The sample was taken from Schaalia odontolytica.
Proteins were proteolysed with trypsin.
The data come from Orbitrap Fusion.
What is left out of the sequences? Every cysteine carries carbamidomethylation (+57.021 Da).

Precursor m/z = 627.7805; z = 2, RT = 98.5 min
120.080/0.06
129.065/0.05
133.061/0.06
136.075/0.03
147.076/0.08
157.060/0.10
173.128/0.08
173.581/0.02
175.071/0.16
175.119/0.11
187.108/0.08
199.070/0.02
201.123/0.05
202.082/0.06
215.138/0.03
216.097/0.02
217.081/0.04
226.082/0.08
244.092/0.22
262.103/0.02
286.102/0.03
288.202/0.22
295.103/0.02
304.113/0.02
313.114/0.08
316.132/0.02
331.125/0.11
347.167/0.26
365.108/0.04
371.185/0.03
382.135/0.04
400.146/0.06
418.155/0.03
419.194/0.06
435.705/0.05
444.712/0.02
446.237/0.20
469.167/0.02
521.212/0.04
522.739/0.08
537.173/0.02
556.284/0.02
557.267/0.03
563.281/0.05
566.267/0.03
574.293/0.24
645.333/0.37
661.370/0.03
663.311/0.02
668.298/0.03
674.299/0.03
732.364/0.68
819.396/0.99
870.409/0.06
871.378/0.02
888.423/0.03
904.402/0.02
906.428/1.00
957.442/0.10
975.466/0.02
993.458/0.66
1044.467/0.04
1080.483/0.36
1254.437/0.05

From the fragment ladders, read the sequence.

The precursor is at m/z 627.7805, its charge is 2+, and its neutral mass is 1253.546 Da.

Take water plus a proton (19.018) as the start and read the y series from the C-terminus:
y1 175.119: +156.101 = R
y3 347.167: +172.048 = a mass that would fit D + G
y4 446.237: +99.070 = V
y5 574.293: +128.056 = Q
y6 645.333: +71.040 = A
y7 732.364: +87.031 = S
y8 819.396: +87.032 = S
y9 906.428: +87.032 = S
y10 993.458: +87.030 = S
y11 1080.483: +87.025 = S
Delta mass, final y ion to intact peptide (MH+): 174.07 = perhaps S + S

b ladder, starting at 1.007 for a proton, read from the N-terminus:
b2 175.071: +174.064 = perhaps S + S
b3 262.103: +87.032 = S

The steps fix (174.064 Da)SSSSSAQV(172.048 Da)R, where a mass stands for residues that they leave open.

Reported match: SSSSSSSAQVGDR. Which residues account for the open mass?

174.064: SS, 174.064 by calculation
172.048: GD, 172.048 by calculation
The whole peptide comes to 1253.548 Da, against 1253.546 measured.

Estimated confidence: 99%
Fragment annotation: y1 = 175.12 | y3 = 347.17 | y4 = 446.24 | y5 = 574.29 | y6 = 645.33 | y7 = 732.36 | y8 = 819.40 | y9 = 906.43 | y10 = 993.46 | y11 = 1080.48 | b2 = 175.07 | b3 = 262.10 | y5-18 = 556.28 | y5-17 = 557.27 | y9-18 = 888.42 | y9-18^2 = 444.71 | b2-18 = 157.06 | b3-18 = 244.09 | b4-18 = 331.13 | b5-18 = 418.16 | a2 = 147.08